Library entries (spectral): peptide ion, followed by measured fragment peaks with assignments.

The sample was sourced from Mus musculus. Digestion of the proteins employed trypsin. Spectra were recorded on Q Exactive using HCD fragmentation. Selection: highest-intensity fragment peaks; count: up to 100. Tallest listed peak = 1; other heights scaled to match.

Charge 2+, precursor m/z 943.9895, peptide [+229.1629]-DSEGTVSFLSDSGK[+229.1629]
101.071;0.03,104.887;0.04,110.071;0.08,120.081;0.03 [imm F],136.076;0.03
138.055;1.00,144.065;0.12,155.081;0.03,157.133;0.03,168.065;0.33
173.149;0.05,175.119;0.12,175.156;0.03,176.159;0.04,186.076;0.20
186.152;0.04,188.159;0.04,204.086;0.45,228.134;0.09,230.170;0.62 [cleaved tag]
240.097;0.07,243.133;0.05,248.180;0.15,255.145;0.06,257.745;0.03
258.108;0.06,258.144;0.03 [internal GTV],258.449;0.03,258.547;0.03,272.171;0.10
273.212;0.05,315.129;0.03,336.720;0.03,336.864;0.03,337.655;0.03
345.196;0.23 [b1],357.177;0.04,359.203;0.06,366.139;0.05,371.192;0.03
376.275;0.16 [y1],404.234;0.05 [a2],432.228;0.07 [b2],433.296;0.12 [y2],458.283;0.07
458.448;0.03,459.398;0.04,459.631;0.03,459.707;0.03,488.245;0.07
520.328;0.42 [y3],533.277;0.07 [a3],561.271;0.19 [b3],618.291;0.10 [b4],635.355;0.08 [y4]
660.115;0.03,661.735;0.03,662.137;0.03,675.313;0.03,691.344;0.10 [a5]
701.329;0.04 [b5-H2O],719.339;0.24 [b5],722.386;0.18 [y5],790.413;0.08 [a6],800.397;0.04 [b6-H2O]
803.455;0.03,818.406;0.16 [b6],835.470;0.11 [y6],861.355;0.03,887.428;0.05 [b7-H2O]
905.438;0.15 [b7],934.985;0.08 [prec-H2O(2+)],982.538;0.08 [y7],1024.511;0.04 [a8],1030.916;0.03
1032.662;0.03,1033.437;0.04,1034.127;0.03,1034.221;0.03,1034.381;0.03
1034.502;0.07 [b8-H2O],1052.506;0.09 [b8],1069.569;0.17 [y8],1103.500;0.03,1165.591;0.07 [b9]
1168.639;0.05 [y9],1216.585;0.04,1326.711;0.06 [y11],1331.603;0.04,1367.650;0.12 [b11]
1402.649;0.03,1542.793;0.06 [y13],1728.842;0.05,1729.846;0.09,1731.853;0.07
1732.858;0.11,1832.005;0.05,1833.844;0.04,1837.794;0.05,1839.644;0.05
Posterior probability: 0.99

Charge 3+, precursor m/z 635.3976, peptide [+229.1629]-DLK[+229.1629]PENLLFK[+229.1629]
101.071;0.03,102.056;0.03 [imm E],110.071;0.33,115.087;0.03,120.081;0.18 [imm F]
136.076;0.14,155.126;0.02,157.097;0.04,159.092;0.03,169.134;0.02
173.149;0.06,175.119;0.07,175.156;0.03,176.159;0.05,179.081;0.03
185.092;0.02,186.153;0.05,188.160;0.05,197.128;0.02,201.123;0.03
212.103;0.03,227.103;0.02,229.167;0.03,230.170;1.00 [cleaved tag],242.105;0.03
243.116;0.05,248.181;0.20,258.414;0.03,273.212;0.04,304.142;0.04
305.138;0.06,306.148;0.13,313.243;0.03,315.259;0.14,341.146;0.04 [internal PEN]
343.254;0.28,345.197;0.16 [b1],375.273;0.04,376.275;0.51 [y1],386.258;0.04
394.275;0.10,400.275;0.06,401.194;0.09,402.191;0.21,403.200;0.38
404.197;0.03,408.273;0.13 [b3(2+)],430.285;0.02 [a2],458.117;0.03,458.283;0.09 [b2]
459.311;0.04,459.552;0.03,471.348;0.03,473.328;0.04,475.306;0.05
479.326;0.09,489.359;0.03,490.231;0.04,506.314;0.10 [y2-NH3],507.320;0.49
521.321;0.09 [b5(2+)],522.293;0.03,523.344;0.24 [y2],536.304;0.03,564.345;0.05
578.342;0.20 [b6(2+)],582.417;0.03,607.384;0.27,610.412;0.05,616.348;0.03
620.886;0.09,658.407;0.05,660.313;0.03,661.418;0.04,667.433;0.17
691.426;0.09 [b8(2+)],749.512;0.03 [y4],752.521;0.07,753.407;0.03,767.512;0.04
780.510;0.12,815.536;0.05 [b3],838.007;0.03,839.554;0.06,863.553;0.05 [y5]
867.550;0.07,873.531;0.05,874.030;0.11,875.536;0.12,1029.966;0.02
1030.744;0.03,1033.218;0.04,1033.999;0.04,1089.649;0.15 [y7],1589.902;0.03
1593.925;0.03,1831.616;0.03,1833.453;0.04,1835.287;0.03,1837.180;0.03
Posterior probability: 0.99

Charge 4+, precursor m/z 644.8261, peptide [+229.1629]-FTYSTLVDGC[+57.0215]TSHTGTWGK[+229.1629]
107.049;0.09,110.071;0.69 [imm H],120.081;0.05 [imm F],125.071;0.09,132.081;0.04
133.043;0.16 [imm C(cam)],136.075;0.64 [imm Y],143.081;0.04,153.065;0.10,159.091;0.37 [imm W]
169.097;0.04,170.060;0.09,171.076;0.13,173.055;0.04 [internal DG],173.149;0.04
185.164;0.13 [internal LV-CO],187.107;0.06 [internal VD-CO],187.144;0.14 [internal TL-CO],190.082;0.06,195.087;0.04
197.103;0.07 [internal SH-CO],213.159;0.05 [internal LV],215.102;0.08 [internal VD],215.139;0.05 [internal TL],218.059;0.07 [internal GC[+57.0215]]
225.098;0.21 [internal SH],228.097;0.04,229.081;0.09,230.170;0.58 [cleaved tag],238.154;0.06
239.113;0.14 [internal HT],239.154;0.04,242.077;0.06,248.180;0.05,300.118;0.06
301.678;0.13 [y3-NH3(2+)],307.180;0.06,308.135;0.05 [internal TSH-H2O],325.113;0.06,326.145;0.10 [internal TSH]
333.085;0.10 [internal DGC[+57.0215]],343.124;0.06,349.243;0.08 [a1],355.688;0.07,376.275;0.28 [y1]
377.238;0.26 [b1],397.207;0.14,406.212;0.07,433.296;1.00 [y2],434.260;0.05
439.751;0.14 [y6(2+)],450.290;0.06 [a2],460.274;0.10 [b2-H2O],478.285;0.68 [b2],499.273;0.19 [y7-H2O(2+)]
508.279;0.15 [y7(2+)],515.201;0.05,542.789;0.07 [y8-H2O(2+)],543.197;0.04,551.795;0.06 [y8(2+)]
593.313;0.05 [y9-H2O(2+)],602.309;0.07,604.328;0.05,613.354;0.11 [a3],619.375;0.46 [y3]
623.337;0.06 [b3-H2O],630.228;0.08,640.213;0.05,641.348;0.42 [b3],658.223;0.07
700.384;0.07 [a4],701.838;0.12 [y11-H2O(2+)],710.369;0.42 [b4-H2O],710.844;0.17 [y11(2+)],720.422;0.17 [y4]
728.380;0.46 [b4],729.298;0.04,759.272;0.06,759.352;0.13 [y12-H2O(2+)],759.432;0.09 [y5-H2O]
767.387;0.07,768.355;0.21 [y12(2+)],777.443;0.63 [y5],783.421;0.06,785.398;0.15
793.406;0.10,801.432;0.21 [a5],808.886;0.06 [y13-H2O(2+)],811.417;0.87 [b5-H2O],817.891;0.09 [y13(2+)]
829.427;0.85 [b5],860.481;0.11 [y6-H2O],878.491;0.59 [y6],899.328;0.04,914.517;0.08 [a6]
924.501;0.11 [b6-H2O],942.511;0.30 [b6],997.540;0.04 [y7-H2O],1015.550;0.12 [y7],1102.582;0.07 [y8]
Posterior probability: 0.99

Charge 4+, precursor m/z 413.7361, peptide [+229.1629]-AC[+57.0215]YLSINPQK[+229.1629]
101.071;0.03 [imm Q],110.071;0.14,114.574;0.02,114.635;0.02,114.873;0.02
115.087;0.12,116.017;0.19,119.049;0.05,120.081;0.05,133.043;0.04 [imm C(cam)]
136.076;1.00 [imm Y],136.377;0.02,136.687;0.03,142.122;0.04,152.107;0.03
155.118;0.02,165.001;0.02,165.255;0.02,165.359;0.02,173.128;0.39 [internal LS-CO]
183.113;0.05 [internal LS-H2O],187.144;0.06,195.076;0.03,198.124;0.03 [internal PQ-CO],201.123;0.15 [internal LS]
204.029;0.02,204.100;0.02,215.139;0.04,217.125;0.02,226.118;0.06 [internal PQ]
228.134;0.05 [internal IN],230.170;0.34 [cleaved tag],244.157;0.03 [y2-NH3(2+)],248.180;0.07,257.730;0.02
257.831;0.02,258.430;0.03,273.212;0.07 [a1],292.683;0.10 [y3-NH3(2+)],296.197;0.03
298.176;0.02,298.657;0.02,301.196;0.16 [y3(2+)],301.208;0.16 [b1],306.108;0.02
313.712;0.04,315.165;0.04 [internal SIN],318.233;0.20,332.679;0.03,336.688;0.02
336.709;0.02,336.840;0.02,337.146;0.02,337.451;0.02,337.604;0.03
341.191;0.08,358.231;0.04,370.228;0.10,375.273;0.02,376.275;0.64 [y1]
433.242;0.21 [a2],446.251;0.02,458.177;0.03,458.416;0.02,458.657;0.02
459.355;0.02,459.386;0.03,459.600;0.03,459.633;0.02,460.235;0.02
461.237;0.67 [b2],487.307;0.21 [y2-NH3],489.360;0.07,504.333;0.21 [y2],533.292;0.02
566.350;0.03,596.305;0.21 [a3],601.386;0.29 [y3],623.299;0.02,624.300;0.31 [b3]
626.417;0.06,659.586;0.02,659.999;0.03,660.413;0.02,661.193;0.02
661.615;0.03,661.677;0.02,662.041;0.02,697.454;0.05,715.429;0.04 [y4]
737.383;0.07 [b4],806.405;0.08 [b5-H2O],824.416;0.08 [b5],1030.849;0.02,1030.960;0.03
1031.654;0.03,1031.771;0.02,1033.290;0.04,1033.406;0.02,1034.121;0.04
Posterior probability: 0.99

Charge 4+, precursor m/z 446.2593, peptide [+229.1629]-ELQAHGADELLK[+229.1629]
101.071;0.02 [imm Q],102.055;0.07 [imm E],110.071;0.58 [imm H],115.087;0.02,120.081;0.07
143.081;0.02,167.055;0.04,173.149;0.01,175.119;0.02,181.108;0.03 [internal AH-CO]
188.159;0.01,195.087;0.03 [internal HG],199.180;0.01,203.770;0.01,209.103;0.03 [internal AH]
223.082;0.02,230.170;0.22 [cleaved tag],244.092;0.04 [internal GAD],245.077;0.03 [internal DE],245.183;0.03 [y2(2+)]
248.180;0.06,257.766;0.02,257.859;0.01,258.363;0.01,266.124;0.02 [internal AHG]
300.680;0.02,315.259;0.02,331.216;0.01 [a1],331.253;0.03,336.595;0.01
336.897;0.02,337.345;0.01,337.652;0.02,343.253;0.02,359.028;0.04
359.212;0.05 [b1],359.248;0.02 [y1-NH3],360.028;0.13,367.229;0.02,375.272;0.04
376.275;1.00 [y1],381.151;0.08 [internal HGAD],382.217;0.01,386.260;0.01,390.229;0.01
390.731;0.23,404.729;0.25 [b5(2+)],417.151;0.02,419.242;0.03,424.236;0.02 [b6-H2O(2+)]
433.239;0.33 [b6(2+)],444.302;0.01 [a2],452.188;0.02,454.761;0.05,458.257;0.01
458.478;0.02,458.965;0.01,459.451;0.02,459.678;0.02,459.753;0.01 [b7-H2O(2+)]
463.308;0.01,468.758;0.13 [b7(2+)],471.311;0.01,472.295;0.06 [b2],473.328;0.06
477.272;0.02,477.323;0.01,488.355;0.02,489.324;0.02,489.359;0.42 [y2]
510.194;0.03,517.266;0.04 [b8-H2O(2+)],525.771;0.03,526.271;0.64 [b8(2+)],567.790;0.01
572.361;0.02 [a3],576.795;0.11,581.788;0.03 [b9-H2O(2+)],590.792;0.23 [b9(2+)],600.355;0.24 [b3]
617.381;0.02,643.397;0.05 [a4],659.671;0.02,660.057;0.01,660.497;0.02
661.345;0.01,661.733;0.02,662.133;0.01,670.387;0.02,671.391;0.38 [b4]
780.456;0.02 [a5],808.448;0.04 [b5],1031.102;0.02,1031.865;0.02,1033.492;0.02
1034.261;0.02,1832.056;0.02,1833.848;0.01,1835.912;0.02,1837.776;0.02
Posterior probability: 0.99